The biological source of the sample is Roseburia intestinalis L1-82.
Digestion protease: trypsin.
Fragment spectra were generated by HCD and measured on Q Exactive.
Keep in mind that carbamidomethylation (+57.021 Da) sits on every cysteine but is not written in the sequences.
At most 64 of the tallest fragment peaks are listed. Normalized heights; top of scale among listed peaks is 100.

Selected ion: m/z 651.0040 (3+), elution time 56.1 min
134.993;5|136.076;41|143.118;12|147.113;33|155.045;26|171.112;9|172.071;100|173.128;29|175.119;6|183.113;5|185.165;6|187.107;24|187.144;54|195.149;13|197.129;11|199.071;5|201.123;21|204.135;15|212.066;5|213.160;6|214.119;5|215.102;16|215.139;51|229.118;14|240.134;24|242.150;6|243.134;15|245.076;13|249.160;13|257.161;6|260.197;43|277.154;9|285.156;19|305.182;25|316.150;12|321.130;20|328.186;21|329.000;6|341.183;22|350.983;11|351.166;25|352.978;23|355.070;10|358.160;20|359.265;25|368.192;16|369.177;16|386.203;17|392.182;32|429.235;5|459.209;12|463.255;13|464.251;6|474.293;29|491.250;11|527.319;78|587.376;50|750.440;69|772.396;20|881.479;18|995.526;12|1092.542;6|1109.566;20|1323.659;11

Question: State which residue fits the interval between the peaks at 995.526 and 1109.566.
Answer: The residue mass of asparagine (N) is 114.043, which matches the gap of 114.040.

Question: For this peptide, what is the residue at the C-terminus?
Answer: Lysine, i.e. K.

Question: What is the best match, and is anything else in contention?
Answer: GNLTLEDVNNMYLDVLK
Match confidence: 0.99
Next best: nothing close

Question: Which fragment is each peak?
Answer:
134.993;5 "unknown"|136.076;41 "imm(Y)"|143.118;12 "unknown"|147.113;33 "y1+"|155.045;26 "b2-NH3+"|171.112;9 "unknown"|172.071;100 "b2+"|173.128;29 "unknown"|175.119;6 "unknown"|183.113;5 "unknown"|185.165;6 "internal-VL-CO"|187.107;24 "internal-DV-CO"|187.144;54 "internal-LT-CO"|195.149;13 "unknown"|197.129;11 "internal-LT-H2O"|199.071;5 "unknown"|201.123;21 "internal-LD-CO"|204.135;15 "unknown"|212.066;5 "unknown"|213.160;6 "internal-VL"|214.119;5 "internal-VN"|215.102;16 "internal-DV"|215.139;51 "internal-LT"|229.118;14 "internal-LD"|240.134;24 "unknown"|242.150;6 "unknown"|243.134;15 "internal-LE"|245.076;13 "internal-ED"|249.160;13 "internal-YL-CO"|257.161;6 "a3+"|260.197;43 "y2+"|277.154;9 "internal-YL"|285.156;19 "b3+"|305.182;25 "unknown"|316.150;12 "unknown"|321.130;20 "unknown"|328.186;21 "internal-LDV"|329.000;6 "unknown"|341.183;22 "unknown"|350.983;11 "unknown"|351.166;25 "unknown"|352.978;23 "unknown"|355.070;10 "unknown"|358.160;20 "internal-LED"|359.265;25 "y3+"|368.192;16 "b4-H2O+"|369.177;16 "b4-NH3+"|386.203;17 "b4+"|392.182;32 "internal-YLD"|429.235;5 "unknown"|459.209;12 "internal-TLED"|463.255;13 "unknown"|464.251;6 "unknown"|474.293;29 "y4+"|491.250;11 "internal-YLDV"|527.319;78 "unknown"|587.376;50 "y5+"|750.440;69 "y6+"|772.396;20 "unknown"|881.479;18 "y7+"|995.526;12 "y8+"|1092.542;6 "y9-NH3+"|1109.566;20 "y9+"|1323.659;11 "y11+"

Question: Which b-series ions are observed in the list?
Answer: b2, b3 and b4.